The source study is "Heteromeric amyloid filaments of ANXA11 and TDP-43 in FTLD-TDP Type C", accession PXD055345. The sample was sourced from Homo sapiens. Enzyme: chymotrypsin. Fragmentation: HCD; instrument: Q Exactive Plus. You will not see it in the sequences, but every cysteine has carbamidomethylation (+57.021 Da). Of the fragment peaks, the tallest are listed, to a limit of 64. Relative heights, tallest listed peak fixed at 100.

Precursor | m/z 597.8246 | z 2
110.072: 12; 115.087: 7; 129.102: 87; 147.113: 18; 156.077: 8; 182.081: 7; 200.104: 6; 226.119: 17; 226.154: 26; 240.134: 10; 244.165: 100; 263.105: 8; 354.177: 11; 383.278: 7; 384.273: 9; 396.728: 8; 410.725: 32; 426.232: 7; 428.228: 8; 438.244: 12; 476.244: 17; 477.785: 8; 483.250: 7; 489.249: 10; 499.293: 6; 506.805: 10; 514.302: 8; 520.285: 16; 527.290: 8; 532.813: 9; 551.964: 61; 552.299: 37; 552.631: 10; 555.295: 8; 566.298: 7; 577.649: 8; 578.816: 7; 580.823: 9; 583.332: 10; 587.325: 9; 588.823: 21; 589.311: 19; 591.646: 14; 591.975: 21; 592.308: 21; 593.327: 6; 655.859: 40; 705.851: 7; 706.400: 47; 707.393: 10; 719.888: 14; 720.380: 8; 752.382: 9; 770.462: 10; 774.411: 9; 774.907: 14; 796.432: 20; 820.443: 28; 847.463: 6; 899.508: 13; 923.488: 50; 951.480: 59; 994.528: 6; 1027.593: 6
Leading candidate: LLRHADNMPK
How sure: high
Lower-ranked matches: n/a
Theoretical neutral mass: 1193.6339 Da
Precursor error: +0.6 ppm
Explained intensity: 48%
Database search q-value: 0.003
Protein's organism: Homo sapiens
Ion assignments:
  110.072 imm. H
  129.102 y1-H2O
  147.113 y1
  226.154 y2-H2O
  244.165 y2
  383.278 b3
  410.725 b7++
  476.244 b8++
  489.249 y4
  588.823 precursor-H2O++
  589.311 precursor-NH3++
  706.400 b6
  820.443 b7
  923.488 a8
  951.480 b8